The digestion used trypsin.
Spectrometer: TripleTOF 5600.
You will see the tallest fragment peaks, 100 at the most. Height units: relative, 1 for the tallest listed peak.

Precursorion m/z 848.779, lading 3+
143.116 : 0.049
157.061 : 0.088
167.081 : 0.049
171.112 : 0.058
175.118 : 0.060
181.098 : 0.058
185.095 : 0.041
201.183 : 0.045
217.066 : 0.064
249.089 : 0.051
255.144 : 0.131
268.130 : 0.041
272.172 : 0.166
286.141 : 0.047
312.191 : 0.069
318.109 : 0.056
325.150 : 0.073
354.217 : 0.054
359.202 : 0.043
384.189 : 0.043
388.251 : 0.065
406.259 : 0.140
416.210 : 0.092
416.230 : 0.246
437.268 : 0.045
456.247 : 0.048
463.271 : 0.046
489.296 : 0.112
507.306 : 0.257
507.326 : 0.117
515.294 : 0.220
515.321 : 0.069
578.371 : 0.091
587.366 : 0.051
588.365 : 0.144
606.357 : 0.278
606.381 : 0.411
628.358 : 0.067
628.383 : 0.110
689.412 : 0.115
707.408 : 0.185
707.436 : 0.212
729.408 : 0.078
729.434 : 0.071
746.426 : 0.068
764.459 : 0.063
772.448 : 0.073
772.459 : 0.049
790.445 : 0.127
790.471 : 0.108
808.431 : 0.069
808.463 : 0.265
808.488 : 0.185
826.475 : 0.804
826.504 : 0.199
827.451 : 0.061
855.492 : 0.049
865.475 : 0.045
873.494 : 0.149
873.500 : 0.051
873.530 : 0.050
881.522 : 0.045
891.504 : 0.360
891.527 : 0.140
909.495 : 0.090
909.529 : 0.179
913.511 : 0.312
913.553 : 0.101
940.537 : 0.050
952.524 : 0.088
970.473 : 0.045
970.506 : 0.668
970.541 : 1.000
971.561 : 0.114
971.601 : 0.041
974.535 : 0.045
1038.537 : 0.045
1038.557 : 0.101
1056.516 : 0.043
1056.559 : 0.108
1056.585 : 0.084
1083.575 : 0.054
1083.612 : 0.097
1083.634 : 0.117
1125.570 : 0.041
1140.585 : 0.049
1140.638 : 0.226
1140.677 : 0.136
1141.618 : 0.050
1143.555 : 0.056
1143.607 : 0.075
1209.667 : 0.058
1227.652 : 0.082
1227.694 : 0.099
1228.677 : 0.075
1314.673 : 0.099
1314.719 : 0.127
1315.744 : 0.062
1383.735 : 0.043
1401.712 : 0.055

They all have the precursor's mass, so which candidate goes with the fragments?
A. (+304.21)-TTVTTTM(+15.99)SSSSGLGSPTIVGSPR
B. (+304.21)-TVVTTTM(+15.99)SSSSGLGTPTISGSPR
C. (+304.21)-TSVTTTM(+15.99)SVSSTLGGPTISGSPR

It is A, (+304.21)-TTVTTTM(+15.99)SSSSGLGSPTIVGSPR. The number of matched b and y ions is 23 for A, 6 for B and 5 for C.

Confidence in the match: secure, 99%
Peak annotations: y10 = 970.541; y8 = 826.475; b3 = 606.381; b6-H2O = 891.504; y9 = 913.511; b5 = 808.463; b2 = 507.306; y4 = 416.230; y12 = 1140.638; y5 = 515.294; b4 = 707.436; b6 = 909.529; y2 = 272.172; b3-H2O = 588.365; b1 = 406.259; y2-NH3 = 255.144; y14 = 1314.719; b4-H2O = 689.412; b2-H2O = 489.296; y6 = 628.383; b7 = 1056.559; b5-H2O = 790.471; y11 = 1083.612; a3 = 578.371; y10-H2O = 952.524; y13 = 1227.652; b8 = 1143.607; y7 = 729.434; internal PTI = 312.191; y1 = 175.118; internal GL = 171.112; y13-H2O = 1209.667; y15 = 1401.712; internal TM(+15.99) = 249.089; internal GL-CO = 143.116; internal SPT = 286.141; a6 = 881.522; b7-H2O = 1038.537; y3 = 359.202; y15-H2O = 1383.735; b8-H2O = 1125.570; internal SPT-H2O = 268.130